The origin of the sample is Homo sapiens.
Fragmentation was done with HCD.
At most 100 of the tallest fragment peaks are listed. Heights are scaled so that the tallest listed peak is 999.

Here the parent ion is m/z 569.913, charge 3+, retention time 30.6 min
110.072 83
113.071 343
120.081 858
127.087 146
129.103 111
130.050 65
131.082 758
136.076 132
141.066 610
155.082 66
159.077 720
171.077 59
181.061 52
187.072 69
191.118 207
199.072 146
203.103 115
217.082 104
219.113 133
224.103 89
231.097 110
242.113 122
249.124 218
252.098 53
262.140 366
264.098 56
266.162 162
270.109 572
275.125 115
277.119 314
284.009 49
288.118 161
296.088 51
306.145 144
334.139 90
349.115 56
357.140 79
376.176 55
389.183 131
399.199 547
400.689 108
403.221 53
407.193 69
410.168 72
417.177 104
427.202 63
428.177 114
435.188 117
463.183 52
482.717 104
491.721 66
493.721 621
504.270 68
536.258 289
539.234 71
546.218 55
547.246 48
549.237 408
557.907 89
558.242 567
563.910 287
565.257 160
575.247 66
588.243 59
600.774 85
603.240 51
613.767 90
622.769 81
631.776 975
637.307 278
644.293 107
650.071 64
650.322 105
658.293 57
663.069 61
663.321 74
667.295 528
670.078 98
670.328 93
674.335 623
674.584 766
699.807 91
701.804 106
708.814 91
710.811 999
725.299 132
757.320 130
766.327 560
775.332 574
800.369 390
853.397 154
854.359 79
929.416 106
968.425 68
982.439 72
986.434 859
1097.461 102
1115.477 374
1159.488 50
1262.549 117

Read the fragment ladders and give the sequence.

The 3+ precursor at m/z 569.913 corresponds to a neutral mass of 1706.717 Da.

In the y series, reading runs from the C-terminus and begins at water plus a proton (19.018):
y2 262.140: +243.122 = tentatively D + K, or R + S, order unknown
y3 399.199: +137.059 = H
y4 536.258: +137.059 = H
y5 637.307: +101.049 = T
y6 800.369: +163.062 = Y
y7 929.416: +129.047 = E
y8 986.434: +57.018 = G
y9 1115.477: +129.043 = E
y10 1262.549: +147.072 = F
Subtract the last y ion from the whole peptide (MH+): 445.18 = an unresolved gap

b series, N-terminal end first, starting from the mass of a proton (1.007):
b2 159.077: +158.070 = tentatively A + S, or G + T, order unknown
b3 288.118: +129.041 = E

Across the two ladders, b 288.118 to the complement of y 1262.549: 158.06 = tentatively A + S, or G + T, order unknown

These steps get as far as {158.070}E{158.06}FEGEYTHH{243.122}, leaving the gaps open.

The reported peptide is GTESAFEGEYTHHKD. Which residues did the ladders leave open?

158.070 Da is GT, whose residues add up to 158.069.
158.06 Da is SA, whose residues add up to 158.069.
243.122 Da is KD, whose residues add up to 243.122.
The whole peptide comes to 1706.717 Da, against 1706.717 measured.

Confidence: 99%
Fragment ions: 110.072 [imm H], 120.081 [imm F], 131.082 [a2], 136.076 [imm Y], 141.066 [b2-H2O], 159.077 [b2], 187.072 [EG internal], 191.118 [AF-CO internal], 199.072 [ES-H2O internal], 203.103 [TE-CO internal], 217.082 [ES internal], 219.113 [AF internal], 231.097 [TE internal], 249.124 [FE-CO internal], 262.140 [y2], 266.162 [HK internal], 270.109 [b3-H2O], 275.125 [HH internal], 277.119 [FE internal], 288.118 [b3], 306.145 [SAF internal], 334.139 [FEG internal], 357.140 [b4-H2O], 376.176 [THH internal], 399.199 [y3], 400.689 [y6++], 403.221 [HHK internal], 428.177 [b5-H2O], 435.188 [ESAF internal], 463.183 [FEGE internal], 493.721 [y8++], 504.270 [THHK internal], 536.258 [y4], 539.234 [YTHH internal], 549.237 [y9-H2O++], 558.242 [y9++], 563.910 [precursor-H2O+++], 575.247 [b6-H2O], 622.769 [y10-H2O++], 631.776 [y10++], 637.307 [y5], 658.293 [y11-H2O++], 667.295 [y11++], 701.804 [y12-H2O++], 710.811 [y12++], 766.327 [y13-H2O++], 775.332 [y13++], 800.369 [y6], 929.416 [y7], 968.425 [y8-H2O], 986.434 [y8], 1097.461 [y9-H2O], 1115.477 [y9], 1262.549 [y10]